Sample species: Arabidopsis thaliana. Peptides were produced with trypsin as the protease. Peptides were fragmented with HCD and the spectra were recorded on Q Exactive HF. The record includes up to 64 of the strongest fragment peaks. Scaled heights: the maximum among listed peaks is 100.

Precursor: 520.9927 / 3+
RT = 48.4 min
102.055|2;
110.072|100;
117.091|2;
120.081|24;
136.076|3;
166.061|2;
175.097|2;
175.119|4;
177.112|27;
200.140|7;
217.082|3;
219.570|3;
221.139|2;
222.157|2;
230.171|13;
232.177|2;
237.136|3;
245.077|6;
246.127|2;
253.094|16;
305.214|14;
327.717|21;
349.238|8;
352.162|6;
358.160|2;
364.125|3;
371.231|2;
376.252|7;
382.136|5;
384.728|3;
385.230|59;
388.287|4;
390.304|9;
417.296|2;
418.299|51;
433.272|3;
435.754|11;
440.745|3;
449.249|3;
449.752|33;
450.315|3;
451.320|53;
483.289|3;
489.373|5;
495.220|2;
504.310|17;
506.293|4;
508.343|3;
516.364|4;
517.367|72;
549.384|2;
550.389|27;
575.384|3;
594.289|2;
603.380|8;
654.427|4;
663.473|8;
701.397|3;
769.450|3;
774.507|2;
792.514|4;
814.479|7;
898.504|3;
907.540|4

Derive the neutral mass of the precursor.
That works out to 1559.956 Da: (m/z − 1.00728) × 3.

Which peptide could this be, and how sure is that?
[+304.2071]-IVHDELVK[+304.2071]
Estimated confidence: 0.99
Alternative assignments: n/a

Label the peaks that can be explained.
102.06: immonium E; 110.07: immonium H; 217.08: internal DE-28; 237.14: internal VH; 245.08: internal DE; 253.09: internal HD; 305.21: tag ion; 327.72: b3(2+); 352.16: internal VHD; 358.16: internal DEL; 364.13: internal HDE-18; 382.14: internal HDE; 385.23: b4(2+); 390.30: a1; 418.30: b1; 440.75: b5-18(2+); 449.75: b5(2+); 451.32: y1; 489.37: a2; 495.22: internal HDEL; 506.29: b6(2+); 517.37: b2; 550.39: y2; 654.43: b3; 663.47: y3; 769.45: b4; 774.51: y4-18; 792.51: y4; 898.50: b5; 907.54: y5

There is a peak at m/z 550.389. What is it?
What appears at m/z 550.389 is y2, namely the last 2 residues (VK), charge 1+.

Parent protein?
Signal recognition particle subunit SRP54, chloroplastic (FFC, P37107), residues 153 to 160 (other genes whose proteins hold it: 1).